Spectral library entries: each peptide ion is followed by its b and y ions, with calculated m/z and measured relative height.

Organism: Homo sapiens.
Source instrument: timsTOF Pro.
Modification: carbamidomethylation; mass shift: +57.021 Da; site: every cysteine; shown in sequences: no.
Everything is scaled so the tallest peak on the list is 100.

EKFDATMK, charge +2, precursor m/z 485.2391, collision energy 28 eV
278.153 43 <y2>
379.201 60 <y3>
405.213 28 <b3>
450.238 94 <y4>
565.265 31 <y5>
591.277 31 <b5>
692.325 32 <b6>
712.333 100 <y6>
823.365 35 <b7>
840.428 14 <y7>

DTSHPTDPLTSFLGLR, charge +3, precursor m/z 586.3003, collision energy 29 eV
345.224 53 <y3>
426.180 76 <b8^2+>
441.173 35 <b4>
458.309 72 <y4>
533.246 25 <b10^2+>
538.226 26 <b5>
605.377 43 <y5>
639.273 20 <b6>
692.409 52 <y6>
754.300 100 <b7>
770.910 44 <y14^2+>
793.457 34 <y7>
851.353 25 <b8>
906.541 35 <y8>
964.437 18 <b9>

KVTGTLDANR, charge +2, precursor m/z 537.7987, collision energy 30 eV
360.199 37 <y3>
475.226 7 <y4>
487.287 20 <b5>
588.310 61 <y5>
600.372 16 <b6>
689.358 37 <y6>
746.379 62 <y7>
786.436 17 <b8>
847.427 100 <y8>
900.479 19 <b9>
946.495 24 <y9>

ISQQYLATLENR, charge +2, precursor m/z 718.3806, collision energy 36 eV
289.162 19 <y2>
329.182 21 <b3>
418.204 32 <y3>
457.241 11 <b4>
531.289 12 <y4>
620.304 22 <b5>
632.336 17 <y5>
703.373 100 <y6>
733.388 7 <b6>
816.457 25 <y7>
979.521 24 <y8>
1107.579 22 <y9>
1235.638 8 <y10>
1322.670 8 <y11>

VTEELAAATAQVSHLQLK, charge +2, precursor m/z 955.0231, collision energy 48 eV
260.197 49 <y2>
330.166 42 <b3>
388.255 53 <y3>
459.209 71 <b4>
501.340 65 <y4>
572.293 44 <b5>
638.398 28 <y5>
643.330 56 <b6>
714.367 33 <b7>
725.430 100 <y6>
785.404 30 <b8>
824.499 43 <y7>
886.452 9 <b9>
952.557 30 <y8>
957.489 3 <b10>
1023.595 36 <y9>
1085.547 15 <b11>
1124.642 93 <y10>
1184.616 8 <b12>
1195.679 77 <y11>
1266.716 45 <y12>
1271.648 10 <b13>
1337.754 19 <y13>
1408.707 17 <b14>
1450.838 30 <y14>
1521.791 19 <b15>
1649.849 16 <b16>

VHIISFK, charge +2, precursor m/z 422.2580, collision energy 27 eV
237.135 100 <b2>
294.181 95 <y2>
350.219 53 <b3>
381.213 68 <y3>
494.297 61 <y4>
550.335 44 <b5>
607.381 58 <y5>
697.403 56 <b6>
744.440 64 <y6>

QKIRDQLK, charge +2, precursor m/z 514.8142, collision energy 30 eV
370.245 90 <b3>
641.373 70 <b5>
659.383 100 <y5>
772.468 80 <y6>
882.516 53 <b7>
900.562 63 <y7>

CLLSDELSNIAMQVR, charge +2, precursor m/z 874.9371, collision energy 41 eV
274.122 43 <b2>
274.187 37 <y2>
387.206 42 <b3>
402.246 100 <y3>
474.238 29 <b4>
533.286 54 <y4>
589.265 48 <b5>
604.324 28 <y5>
717.408 28 <y6>
718.308 41 <b6>
831.392 41 <b7>
831.451 38 <y7>
918.424 33 <b8>
918.483 33 <y8>
1031.567 53 <y9>
1032.467 10 <b9>
1160.609 35 <y10>
1347.628 26 <b12>
1362.668 21 <y12>
1475.752 19 <y13>

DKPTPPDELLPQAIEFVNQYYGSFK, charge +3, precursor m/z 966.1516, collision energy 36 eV
553.269 53 <y9^2+>
553.790 64 <b10^2+>
602.316 68 <b11^2+>
691.325 68 <y11^2+>
701.864 45 <b13^2+>
758.406 100 <b14^2+>
764.361 51 <y6>
896.462 60 <b16^2+>
1006.463 39 <y8>
1067.047 62 <b19^2+>
1105.531 42 <y9>
1106.573 28 <b10>
1203.626 59 <b11>
1402.721 40 <b13>

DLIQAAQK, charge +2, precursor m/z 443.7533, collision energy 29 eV
417.246 30 <y4>
541.298 32 <b5>
545.304 100 <y5>
658.388 49 <y6>
771.472 22 <y7>

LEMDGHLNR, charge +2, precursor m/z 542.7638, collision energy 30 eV
402.246 52 <y3>
489.201 35 <b4>
539.305 100 <y4>
596.326 99 <y5>
683.282 95 <b6>
711.353 88 <y6>
796.366 43 <b7>
842.394 90 <y7>
971.436 90 <y8>

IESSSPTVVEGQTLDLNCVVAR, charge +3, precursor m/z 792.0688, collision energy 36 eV
246.156 42 <y2>
330.166 53 <b3>
345.224 54 <y3>
444.293 57 <y4>
504.230 40 <b5>
530.284 51 <y9^2+>
601.283 62 <b6>
604.324 63 <y5>
702.330 41 <b7>
718.366 36 <y6>
737.870 60 <y13^2+>
787.404 52 <y14^2+>
801.399 49 <b8>
831.451 19 <y7>
836.938 50 <y15^2+>
900.467 30 <b9>
935.988 52 <y17^2+>
946.477 100 <y8>
1029.510 23 <b10>
1059.562 49 <y9>
1086.531 26 <b11>
1160.609 77 <y10>
1214.590 20 <b12>
1288.668 29 <y11>
1345.689 5 <y12>
1474.732 19 <y13>
1543.749 41 <b15>